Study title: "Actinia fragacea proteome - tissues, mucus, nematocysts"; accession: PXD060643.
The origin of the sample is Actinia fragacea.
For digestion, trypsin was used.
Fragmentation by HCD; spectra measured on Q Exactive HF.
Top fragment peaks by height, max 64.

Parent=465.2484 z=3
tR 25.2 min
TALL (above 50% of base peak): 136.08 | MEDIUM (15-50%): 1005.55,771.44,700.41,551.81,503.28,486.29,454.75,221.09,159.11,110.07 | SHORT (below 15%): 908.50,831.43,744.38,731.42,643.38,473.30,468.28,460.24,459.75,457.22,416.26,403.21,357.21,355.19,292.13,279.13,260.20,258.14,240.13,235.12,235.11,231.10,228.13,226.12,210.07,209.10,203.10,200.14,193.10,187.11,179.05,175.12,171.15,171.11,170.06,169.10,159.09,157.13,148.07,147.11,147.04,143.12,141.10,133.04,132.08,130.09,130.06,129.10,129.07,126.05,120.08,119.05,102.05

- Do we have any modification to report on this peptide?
  No, there is none to report.

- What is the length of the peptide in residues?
  A total of 15 residues.

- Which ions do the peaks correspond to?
  175.12 = y1 | 416.26 = y4 | 643.38 = y7 | 700.41 = y8 | 771.44 = y9 | 908.50 = y10 | 454.75 = y10^2 | 1005.55 = y11 | 503.28 = y11^2 | 551.81 = y12^2 | 221.09 = b2 | 292.13 = b3 | 193.10 = a2 | 129.07 = int. GA | 141.10 = int. AP-CO | 143.12 = int. GI-CO | 169.10 = int. AP | 171.11 = int. GI | 209.10 = int. HA | 226.12 = int. GAP | 228.13 = int. GGI | 235.12 = int. PH | 403.21 = int. APPH | 110.07 = immonium H | 136.08 = immonium Y

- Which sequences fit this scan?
  YGAPPHAGGGIGLAR
Confidence in the match: 99%
Alternative assignments: n/a

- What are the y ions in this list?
  y1, y4, y7, y8, y9, y10, y11 and y12.

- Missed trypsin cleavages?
  Zero missed sites.